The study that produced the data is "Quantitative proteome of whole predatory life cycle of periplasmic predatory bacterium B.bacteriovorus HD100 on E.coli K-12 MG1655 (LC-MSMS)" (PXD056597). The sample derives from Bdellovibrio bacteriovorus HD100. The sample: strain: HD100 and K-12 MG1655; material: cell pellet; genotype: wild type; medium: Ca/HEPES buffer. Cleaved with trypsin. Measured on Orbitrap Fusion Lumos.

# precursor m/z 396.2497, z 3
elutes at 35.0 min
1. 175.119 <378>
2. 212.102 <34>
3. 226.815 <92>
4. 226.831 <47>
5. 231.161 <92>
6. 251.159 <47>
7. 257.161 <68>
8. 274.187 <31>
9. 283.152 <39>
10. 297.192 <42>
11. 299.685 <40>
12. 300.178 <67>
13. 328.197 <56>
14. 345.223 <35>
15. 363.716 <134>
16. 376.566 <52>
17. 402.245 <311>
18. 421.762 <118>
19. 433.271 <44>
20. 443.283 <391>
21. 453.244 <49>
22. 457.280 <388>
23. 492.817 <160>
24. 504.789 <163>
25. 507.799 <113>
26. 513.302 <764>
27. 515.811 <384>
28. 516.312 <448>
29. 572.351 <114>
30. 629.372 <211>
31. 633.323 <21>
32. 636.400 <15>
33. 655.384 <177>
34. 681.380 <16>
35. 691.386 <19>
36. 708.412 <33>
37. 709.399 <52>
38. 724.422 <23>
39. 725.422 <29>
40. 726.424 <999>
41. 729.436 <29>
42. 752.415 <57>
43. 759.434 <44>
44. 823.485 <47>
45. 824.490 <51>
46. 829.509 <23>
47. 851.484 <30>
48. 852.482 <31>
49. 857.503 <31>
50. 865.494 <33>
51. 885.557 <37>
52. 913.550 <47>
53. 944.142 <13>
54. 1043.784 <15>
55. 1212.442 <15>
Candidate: [TMTpro]-RPGGLGAVR (confidence 99%)
Elemental formula: C45[13C]7H92N16[15N]2O13
Calculated mass: 1185.7267 Da
Intensity explained: 50%
Cleavages seen: 7 of 8
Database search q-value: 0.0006
Residues whose order the peaks leave open: G4-L5
Matched peaks: y1 175.119; internal-PGG 212.102; b1²⁺ 231.161; y2-NH3 257.161; y2 274.187; b3-NH3²⁺ 299.685; y3-NH3 328.197; y3 345.223; y8²⁺ 363.716; y4 402.245; b6²⁺ 421.762; internal-PGGLGA 453.244; b7²⁺ 457.280; y6 572.351; y7 629.372; b4-NH3 655.384; y8-NH3 709.399; y8 726.424; a7 885.557; b7 913.550